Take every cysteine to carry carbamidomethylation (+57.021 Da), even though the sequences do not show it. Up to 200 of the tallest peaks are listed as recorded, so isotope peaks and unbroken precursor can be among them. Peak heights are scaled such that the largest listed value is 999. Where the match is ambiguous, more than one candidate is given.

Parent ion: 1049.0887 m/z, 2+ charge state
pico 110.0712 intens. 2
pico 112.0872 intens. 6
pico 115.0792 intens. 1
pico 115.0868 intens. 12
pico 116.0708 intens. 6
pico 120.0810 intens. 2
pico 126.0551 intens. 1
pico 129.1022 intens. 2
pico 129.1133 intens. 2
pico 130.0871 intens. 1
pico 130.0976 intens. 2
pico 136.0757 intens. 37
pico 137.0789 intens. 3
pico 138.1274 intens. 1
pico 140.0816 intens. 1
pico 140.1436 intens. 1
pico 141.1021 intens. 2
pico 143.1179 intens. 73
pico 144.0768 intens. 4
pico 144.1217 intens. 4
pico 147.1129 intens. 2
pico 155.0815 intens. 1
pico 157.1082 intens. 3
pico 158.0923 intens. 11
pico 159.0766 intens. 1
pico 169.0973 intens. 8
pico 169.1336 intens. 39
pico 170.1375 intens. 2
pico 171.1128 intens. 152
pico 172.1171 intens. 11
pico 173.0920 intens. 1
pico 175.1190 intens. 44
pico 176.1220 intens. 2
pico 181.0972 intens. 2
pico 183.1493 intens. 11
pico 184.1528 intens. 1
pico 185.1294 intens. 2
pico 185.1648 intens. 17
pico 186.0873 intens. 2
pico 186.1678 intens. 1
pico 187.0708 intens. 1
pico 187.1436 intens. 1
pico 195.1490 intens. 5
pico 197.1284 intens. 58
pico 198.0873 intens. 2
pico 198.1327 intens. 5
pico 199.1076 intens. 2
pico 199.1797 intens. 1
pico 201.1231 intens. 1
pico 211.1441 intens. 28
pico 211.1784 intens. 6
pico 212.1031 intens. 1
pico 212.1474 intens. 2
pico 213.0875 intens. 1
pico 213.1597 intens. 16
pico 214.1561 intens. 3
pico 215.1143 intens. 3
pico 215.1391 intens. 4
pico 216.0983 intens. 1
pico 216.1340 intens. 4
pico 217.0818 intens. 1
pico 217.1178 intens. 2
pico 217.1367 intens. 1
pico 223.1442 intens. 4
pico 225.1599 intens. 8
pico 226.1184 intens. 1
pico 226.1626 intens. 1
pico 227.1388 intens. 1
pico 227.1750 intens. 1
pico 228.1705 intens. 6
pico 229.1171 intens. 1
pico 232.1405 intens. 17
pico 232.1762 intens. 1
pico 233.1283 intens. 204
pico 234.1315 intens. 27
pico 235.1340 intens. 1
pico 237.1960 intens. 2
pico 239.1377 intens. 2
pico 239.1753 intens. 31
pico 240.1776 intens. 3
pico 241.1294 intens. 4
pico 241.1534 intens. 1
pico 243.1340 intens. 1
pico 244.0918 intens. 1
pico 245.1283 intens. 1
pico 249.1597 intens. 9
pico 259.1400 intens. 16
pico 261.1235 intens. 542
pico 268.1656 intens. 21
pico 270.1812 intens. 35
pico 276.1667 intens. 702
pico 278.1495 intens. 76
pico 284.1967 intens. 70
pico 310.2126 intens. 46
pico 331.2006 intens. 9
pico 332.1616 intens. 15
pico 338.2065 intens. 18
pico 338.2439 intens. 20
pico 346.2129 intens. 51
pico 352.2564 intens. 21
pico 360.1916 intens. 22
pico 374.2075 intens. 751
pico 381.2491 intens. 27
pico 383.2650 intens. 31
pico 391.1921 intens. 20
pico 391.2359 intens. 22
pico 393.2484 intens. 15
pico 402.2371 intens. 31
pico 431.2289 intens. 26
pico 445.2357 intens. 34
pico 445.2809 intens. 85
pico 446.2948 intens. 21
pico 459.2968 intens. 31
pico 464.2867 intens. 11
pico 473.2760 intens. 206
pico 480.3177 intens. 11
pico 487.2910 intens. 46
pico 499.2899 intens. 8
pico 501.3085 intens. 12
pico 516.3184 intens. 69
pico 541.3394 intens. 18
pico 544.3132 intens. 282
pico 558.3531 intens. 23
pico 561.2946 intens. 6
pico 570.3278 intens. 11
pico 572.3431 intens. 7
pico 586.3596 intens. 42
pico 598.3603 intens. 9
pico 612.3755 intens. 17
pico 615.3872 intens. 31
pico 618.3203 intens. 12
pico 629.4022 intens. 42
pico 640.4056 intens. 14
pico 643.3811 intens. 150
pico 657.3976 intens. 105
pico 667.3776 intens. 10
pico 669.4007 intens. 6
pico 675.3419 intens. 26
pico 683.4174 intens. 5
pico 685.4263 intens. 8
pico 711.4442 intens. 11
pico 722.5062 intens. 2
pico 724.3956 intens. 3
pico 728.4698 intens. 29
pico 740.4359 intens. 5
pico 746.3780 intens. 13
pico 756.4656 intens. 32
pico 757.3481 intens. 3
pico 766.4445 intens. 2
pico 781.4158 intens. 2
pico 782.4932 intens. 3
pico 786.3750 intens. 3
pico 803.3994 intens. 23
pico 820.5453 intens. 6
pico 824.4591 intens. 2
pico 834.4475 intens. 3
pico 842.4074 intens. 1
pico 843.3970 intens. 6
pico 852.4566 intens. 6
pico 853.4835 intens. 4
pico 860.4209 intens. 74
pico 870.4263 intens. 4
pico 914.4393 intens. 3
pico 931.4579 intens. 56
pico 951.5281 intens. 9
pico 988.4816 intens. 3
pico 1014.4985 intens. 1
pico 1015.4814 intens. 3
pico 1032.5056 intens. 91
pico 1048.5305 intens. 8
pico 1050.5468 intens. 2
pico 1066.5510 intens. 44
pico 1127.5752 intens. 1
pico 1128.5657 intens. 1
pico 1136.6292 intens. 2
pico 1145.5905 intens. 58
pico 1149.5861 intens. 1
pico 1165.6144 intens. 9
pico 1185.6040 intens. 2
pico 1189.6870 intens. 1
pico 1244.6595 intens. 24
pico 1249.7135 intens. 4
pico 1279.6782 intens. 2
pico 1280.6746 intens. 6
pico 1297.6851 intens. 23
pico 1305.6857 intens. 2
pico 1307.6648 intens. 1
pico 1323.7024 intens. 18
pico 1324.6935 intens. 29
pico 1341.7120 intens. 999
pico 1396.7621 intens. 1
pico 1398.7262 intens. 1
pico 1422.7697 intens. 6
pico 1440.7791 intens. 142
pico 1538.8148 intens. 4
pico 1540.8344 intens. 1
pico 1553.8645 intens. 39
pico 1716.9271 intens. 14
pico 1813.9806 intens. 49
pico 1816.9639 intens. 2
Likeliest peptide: AVLPYLVPVLTAGGAGGAVDTR
Match confidence: very strong, 99%
Modifications: none
Theoretical neutral mass: 2096.1630 Da
Intensity explained: 81%
Cleavages seen: 19 of 21
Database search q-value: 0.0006
Organism: Spodoptera frugiperda
Assignments: 175.1190 y1, 276.1667 y2, 391.1921 y3, 561.2946 y5, 618.3203 y6, 675.3419 y7, 746.3780 y8, 803.3994 y9, 860.4209 y10, 931.4579 y11, 1032.5056 y12, 1145.5905 y13, 1244.6595 y14, 1341.7120 y15, 1440.7791 y16, 1553.8645 y17, 1716.9271 y18, 1813.9806 y19, 171.1128 b2, 284.1967 b3, 381.2491 b4, 544.3132 b5, 657.3976 b6, 756.4656 b7, 157.1082 y1-18, 158.0923 y1-17, 259.1400 y2-17, 786.3750 y9-17, 842.4074 y10-18, 843.3970 y10-17, 914.4393 y11-17, 1014.4985 y12-18, 1015.4814 y12-17, 1127.5752 y13-18, 1128.5657 y13-17, 1323.7024 y15-18, 1324.6935 y15-17, 1422.7697 y16-18, 143.1179 a2, 516.3184 a5, 629.4022 a6, 728.4698 a7, 155.0815 int TA-18, 169.1336 int VP-28, 173.0920 int TA, 183.1493 int LP-28, 185.1648 int VL-28, 186.0873 int AGG, 187.1436 int LT-28, 197.1284 int VP, 211.1441 int LP, 213.1597 int VL, 215.1391 int LT, 217.0818 int DT, 233.1283 int PY-28, 261.1235 int PY, 310.2126 int VLP, 374.2075 int LPY, 473.2760 int VLPY, 487.2910 int LPYL, 570.3278 int PYLVP, 669.4007 int PYLVPV, 112.0872 imm(R-17), 129.1133 imm(R), 136.0757 imm(Y), 137.0789 imm(Y) iso1, 144.1217 a2 iso1, 170.1375 int VP-28 iso1, 172.1171 b2 iso1, 176.1220 y1 iso1, 184.1528 int LP-28 iso1, 186.1678 int VL-28 iso1, 198.1327 int VP iso1, 212.1474 int LP iso1, 234.1315 int PY-28 iso1, 235.1340 int PY-28 iso2

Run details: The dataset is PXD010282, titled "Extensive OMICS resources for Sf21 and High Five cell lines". Organisms in this study: Spodoptera frugiperda and Trichoplusia ni. Enzyme used for proteolysis: trypsin. Peaks come from MaxQuant's processed lists, in which most multiply charged fragments are given as 1+.